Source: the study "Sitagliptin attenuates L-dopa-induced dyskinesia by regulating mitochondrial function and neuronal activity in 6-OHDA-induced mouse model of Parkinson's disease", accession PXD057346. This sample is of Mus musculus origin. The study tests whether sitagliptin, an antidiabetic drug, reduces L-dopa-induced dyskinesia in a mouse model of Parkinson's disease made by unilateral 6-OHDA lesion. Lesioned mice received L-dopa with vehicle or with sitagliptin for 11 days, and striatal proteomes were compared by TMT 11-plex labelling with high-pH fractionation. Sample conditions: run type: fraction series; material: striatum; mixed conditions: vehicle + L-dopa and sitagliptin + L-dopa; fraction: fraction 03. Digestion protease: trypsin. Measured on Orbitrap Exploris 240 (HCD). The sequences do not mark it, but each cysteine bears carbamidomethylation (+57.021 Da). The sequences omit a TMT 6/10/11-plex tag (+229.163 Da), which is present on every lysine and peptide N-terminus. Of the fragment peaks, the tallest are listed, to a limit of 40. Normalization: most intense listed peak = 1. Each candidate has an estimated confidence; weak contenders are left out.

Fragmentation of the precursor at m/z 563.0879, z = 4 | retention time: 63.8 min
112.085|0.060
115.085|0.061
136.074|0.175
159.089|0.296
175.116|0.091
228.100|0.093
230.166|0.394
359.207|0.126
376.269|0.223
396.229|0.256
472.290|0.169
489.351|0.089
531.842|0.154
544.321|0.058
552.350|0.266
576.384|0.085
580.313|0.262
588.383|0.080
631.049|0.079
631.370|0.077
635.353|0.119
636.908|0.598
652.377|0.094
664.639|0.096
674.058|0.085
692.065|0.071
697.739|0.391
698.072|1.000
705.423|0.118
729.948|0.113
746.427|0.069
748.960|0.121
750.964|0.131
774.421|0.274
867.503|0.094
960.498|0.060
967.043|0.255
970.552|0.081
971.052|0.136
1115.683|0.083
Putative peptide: EIYRWPIKESLK
Reliability: near certain
Mods: only the fixed ones
Theoretical neutral mass: 2248.3552 Da
Error: -14.5 ppm
Bonds covered: 11 of 11
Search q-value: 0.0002
Assigned peaks: 112.085 -> immonium R-NH3; 136.074 -> immonium Y; 159.089 -> immonium W; 230.166 -> tag ion; 359.207 -> b1; 376.269 -> y1; 396.229 -> b4++; 472.290 -> b2; 489.351 -> y2; 531.842 -> y5++; 576.384 -> y3; 588.383 -> y6++; 631.049 -> y11+++; 635.353 -> b3; 636.908 -> y7++; 705.423 -> y4; 729.948 -> y8++; 774.421 -> b4-NH3; 960.498 -> b5-NH3